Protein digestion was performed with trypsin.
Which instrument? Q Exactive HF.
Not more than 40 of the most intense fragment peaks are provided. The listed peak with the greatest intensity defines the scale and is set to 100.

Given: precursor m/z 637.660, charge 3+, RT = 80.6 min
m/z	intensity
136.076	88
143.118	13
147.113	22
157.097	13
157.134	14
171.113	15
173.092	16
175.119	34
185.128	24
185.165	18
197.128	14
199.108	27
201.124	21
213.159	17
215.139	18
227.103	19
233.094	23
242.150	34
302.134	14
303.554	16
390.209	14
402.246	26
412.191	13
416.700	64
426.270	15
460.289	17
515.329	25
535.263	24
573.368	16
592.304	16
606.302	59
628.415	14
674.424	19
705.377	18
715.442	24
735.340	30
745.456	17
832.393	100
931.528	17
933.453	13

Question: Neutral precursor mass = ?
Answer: The neutral mass is 1909.958 Da, from (m/z − 1.00728) × 3.

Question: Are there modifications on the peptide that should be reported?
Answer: No, none to report.

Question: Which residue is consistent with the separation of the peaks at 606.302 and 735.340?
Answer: The spacing comes out at 129.038. That corresponds to glutamate (E), residue mass 129.043.

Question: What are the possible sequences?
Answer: AGLLALEFYTPEASSWR
Certainty: confident, 99%

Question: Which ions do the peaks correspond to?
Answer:
- 136.076: immonium Y
- 143.118: internal GL-CO
- 157.134: internal LA-CO
- 171.113: internal GL
- 175.119: y1
- 185.128: internal LA
- 199.108: internal TP
- 227.103: internal PE
- 242.150: b3
- 416.700: y7^2
- 426.270: b5
- 535.263: y4
- 606.302: y5
- 735.340: y6
- 832.393: y7
- 933.453: y8
Likely also present: TMVEFLEQGEATLSVVR (3+), giving b2 233.094, y4 460.289, y5 573.368, y6 674.424, y7 745.456, y9 931.528